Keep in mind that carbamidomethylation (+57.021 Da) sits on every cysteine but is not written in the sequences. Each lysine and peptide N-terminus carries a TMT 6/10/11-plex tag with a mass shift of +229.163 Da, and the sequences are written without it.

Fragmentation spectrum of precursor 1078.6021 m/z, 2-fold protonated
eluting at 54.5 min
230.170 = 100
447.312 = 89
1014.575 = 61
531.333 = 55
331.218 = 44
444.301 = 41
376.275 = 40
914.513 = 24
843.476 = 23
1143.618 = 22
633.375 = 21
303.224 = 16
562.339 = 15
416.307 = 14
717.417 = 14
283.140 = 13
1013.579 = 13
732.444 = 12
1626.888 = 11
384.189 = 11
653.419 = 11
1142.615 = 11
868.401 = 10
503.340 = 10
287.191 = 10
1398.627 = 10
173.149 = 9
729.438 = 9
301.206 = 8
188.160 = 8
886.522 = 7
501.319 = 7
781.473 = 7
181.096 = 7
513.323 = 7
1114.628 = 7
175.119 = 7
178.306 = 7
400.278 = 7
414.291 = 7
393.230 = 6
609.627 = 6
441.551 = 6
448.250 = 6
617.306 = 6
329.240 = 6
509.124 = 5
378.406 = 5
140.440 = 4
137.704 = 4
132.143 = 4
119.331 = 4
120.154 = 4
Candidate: TLSPTNAVEPGQVADAK, 99%
PTMs: only the fixed ones
Calculated monoisotopic mass: 2155.1890 Da
Precursor mass error: +0.3 ppm
Share of listed intensity explained: 77%
Species: Mus musculus
Assigned peaks:
230.170 = 100 <cleaved tag>
447.312 = 89 <y2>
1014.575 = 61 <y8>
531.333 = 55 <b3>
331.218 = 44 <b1>
444.301 = 41 <b2>
376.275 = 40 <y1>
914.513 = 24 <b7>
843.476 = 23 <b6>
1143.618 = 22 <y9>
633.375 = 21 <y4>
303.224 = 16 <a1>
562.339 = 15 <y3>
416.307 = 14 <a2>
717.417 = 14 <?>
283.140 = 13 <internal PGQ>
1013.579 = 13 <b8>
732.444 = 12 <y5>
1626.888 = 11 <?>
384.189 = 11 <internal PTNA>
653.419 = 11 <?>
1142.615 = 11 <b9>
868.401 = 10 <?>
503.340 = 10 <a3>
287.191 = 10 <?>
1398.627 = 10 <?>
173.149 = 9 <?>
729.438 = 9 <b5>
301.206 = 8 <?>
188.160 = 8 <?>
886.522 = 7 <a7>
501.319 = 7 <?>
781.473 = 7 <?>
181.096 = 7 <?>
513.323 = 7 <b3-H2O>
1114.628 = 7 <a9>
175.119 = 7 <?>
178.306 = 7 <?>
400.278 = 7 <?>
414.291 = 7 <?>
393.230 = 6 <?>
609.627 = 6 <?>
441.551 = 6 <?>
448.250 = 6 <?>
617.306 = 6 <?>
329.240 = 6 <?>
509.124 = 5 <?>
378.406 = 5 <?>
140.440 = 4 <?>
137.704 = 4 <?>
132.143 = 4 <?>
119.331 = 4 <?>
120.154 = 4 <?>

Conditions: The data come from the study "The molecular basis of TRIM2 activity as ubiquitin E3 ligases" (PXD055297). Species listed for the study: Homo sapiens and Mus musculus. Experimental condition: method: TMT isobaric labelling, high pH reversed-phase fractionation, nanoLC-MS/MS DDA; fraction: fraction 10. The protease here was trypsin. Fragmentation type: HCD.